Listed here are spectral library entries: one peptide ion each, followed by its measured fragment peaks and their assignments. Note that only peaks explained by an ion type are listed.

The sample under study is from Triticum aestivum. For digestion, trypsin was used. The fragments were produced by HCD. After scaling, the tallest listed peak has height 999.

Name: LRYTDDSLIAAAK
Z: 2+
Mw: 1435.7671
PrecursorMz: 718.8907
mzs: [112.087, 129.103, 130.087, 136.076, 147.113, 200.140, 201.124, 218.151, 253.167, 289.189, 360.225, 426.200, 473.736, 482.741, 539.281, 649.335, 764.359, 833.388, 851.390, 936.482, 964.476, 1049.567, 1077.560, 1120.605, 1148.602, 1219.632, 1262.669, 1290.669]
intensities: [84, 726, 388, 769, 693, 132, 70, 511, 109, 262, 289, 72, 103, 121, 92, 176, 210, 93, 256, 180, 999, 194, 278, 99, 281, 214, 149, 180]
label: ["Imm-R-NH3", "y1-H2O+", "y1-NH3+", "Imm-Y", "y1+", "y2-H2O+", "y2-NH3+", "y2+", "b2-NH3+", "y3+", "y4+", "b7++", "b8-H2O++", "b8++", "b9++", "b5+", "b6+", "b7-H2O+", "b7+", "a8+", "b8+", "a9+", "b9+", "a10+", "b10+", "b11+", "a12+", "b12+"]
Confidence: 99%